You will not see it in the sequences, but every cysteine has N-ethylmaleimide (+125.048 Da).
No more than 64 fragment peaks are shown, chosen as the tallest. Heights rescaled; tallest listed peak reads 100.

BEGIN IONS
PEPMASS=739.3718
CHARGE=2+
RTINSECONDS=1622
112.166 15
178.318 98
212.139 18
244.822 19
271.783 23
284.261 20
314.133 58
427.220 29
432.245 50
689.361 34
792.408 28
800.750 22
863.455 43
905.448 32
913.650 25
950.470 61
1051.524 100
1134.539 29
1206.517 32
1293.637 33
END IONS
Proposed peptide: PSEITSASTTAPTSK
Match confidence: almost certain, 99%
Next best: none
Modifications: none | Calculated monoisotopic mass: 1476.7308 Da | Matched intensity: 52% | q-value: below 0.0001 | From protein: DUF3835 domain-containing protein (FGENESH: predicted gene_8.35, A0A0K3CF43) | Location: 330-344 | Neutral mass: 1476.729 Da | Residues whose order the peaks leave open: P1-S2, S8-A11, P12-K15
Assigned peaks: {"y11": 1051.524, "y10": 950.470, "b3": 314.133, "y4": 432.245, "y9": 863.455, "y13": 1293.637, "b4": 427.220, "y8": 792.408}

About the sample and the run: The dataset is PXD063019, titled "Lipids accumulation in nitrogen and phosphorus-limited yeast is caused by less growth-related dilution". Organisms in this study: Yarrowia lipolytica and Rhodotorula toruloides. Conditions of this sample: strain: IFO0880; material: cells; method: label-free data-dependent acquisition, Orbitrap Fusion Lumos. Peptides were generated by digestion with trypsin. Peptides were fragmented with HCD.